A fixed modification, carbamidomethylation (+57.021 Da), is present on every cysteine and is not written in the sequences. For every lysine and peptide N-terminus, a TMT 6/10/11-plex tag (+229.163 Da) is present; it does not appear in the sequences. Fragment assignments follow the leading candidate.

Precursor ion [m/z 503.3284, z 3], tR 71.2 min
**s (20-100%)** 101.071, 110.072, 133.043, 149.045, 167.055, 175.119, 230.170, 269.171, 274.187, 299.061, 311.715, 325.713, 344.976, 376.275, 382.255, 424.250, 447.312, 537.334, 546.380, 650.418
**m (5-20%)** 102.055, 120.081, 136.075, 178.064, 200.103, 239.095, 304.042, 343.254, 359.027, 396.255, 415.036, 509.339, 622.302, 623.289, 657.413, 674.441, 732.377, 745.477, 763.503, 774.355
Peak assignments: 101.071 = imm Q; 110.072 = imm H; 200.103 = AQ internal; 230.170 = intact tag; 269.171 = b3(2+); 325.713 = b4(2+); 376.275 = y1; 382.255 = b5(2+); 396.255 = a2; 424.250 = b2; 447.312 = y2; 509.339 = a3; 537.334 = b3; 546.380 = y3; 650.418 = b4; 657.413 = y4-NH3; 674.441 = y4; 745.477 = y5; 763.503 = b5
Ranking:
- GHLIIAQVAK, probability 99%
Molecular formula: C64[13C]8H124N16[15N]2O16
Monoisotopic mass: 1506.9652 Da
Cleavages seen: 8 of 9
Order not fixed by the main ion series: G1-H2

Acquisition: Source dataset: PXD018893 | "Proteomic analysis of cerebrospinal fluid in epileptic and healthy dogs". This one is from Canis lupus familiaris. The proteins were cleaved with trypsin. Mass spectrometer: Q Exactive Plus.